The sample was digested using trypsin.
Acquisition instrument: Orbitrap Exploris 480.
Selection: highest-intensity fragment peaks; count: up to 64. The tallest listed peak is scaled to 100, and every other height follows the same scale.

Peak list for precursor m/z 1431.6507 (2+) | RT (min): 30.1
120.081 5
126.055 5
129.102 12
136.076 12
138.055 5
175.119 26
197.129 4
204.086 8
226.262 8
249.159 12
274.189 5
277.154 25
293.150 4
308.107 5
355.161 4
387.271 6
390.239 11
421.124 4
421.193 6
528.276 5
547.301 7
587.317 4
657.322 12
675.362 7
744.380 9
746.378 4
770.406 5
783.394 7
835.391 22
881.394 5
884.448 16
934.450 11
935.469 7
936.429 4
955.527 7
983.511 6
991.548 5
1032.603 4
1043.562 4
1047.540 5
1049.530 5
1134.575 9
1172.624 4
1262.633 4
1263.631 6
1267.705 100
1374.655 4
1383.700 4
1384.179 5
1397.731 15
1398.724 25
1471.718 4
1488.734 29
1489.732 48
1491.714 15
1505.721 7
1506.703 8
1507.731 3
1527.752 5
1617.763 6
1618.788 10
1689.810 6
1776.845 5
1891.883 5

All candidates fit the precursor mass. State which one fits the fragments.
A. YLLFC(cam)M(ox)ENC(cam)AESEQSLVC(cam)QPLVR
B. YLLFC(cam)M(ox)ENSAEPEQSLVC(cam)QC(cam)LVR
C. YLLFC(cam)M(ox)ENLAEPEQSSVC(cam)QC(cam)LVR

Answer: B
Series b and y, matched ions: 5 for A, 14 for B and 9 for C.

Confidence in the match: 99%
Peak labels:
ion	m/z
imm F	120.081
imm Y	136.076
y1	175.119
a2	249.159
y2	274.189
b2	277.154
internal PEQ	355.161
y3	387.271
b3	390.239
internal LFC(cam)	421.193
y4	547.301
y5	675.362
y6	835.391
y7	934.450
y8	1047.540
y9	1134.575
y10	1262.633
y11-NH3	1374.655
y12	1488.734
y12+i	1489.732
y13	1617.763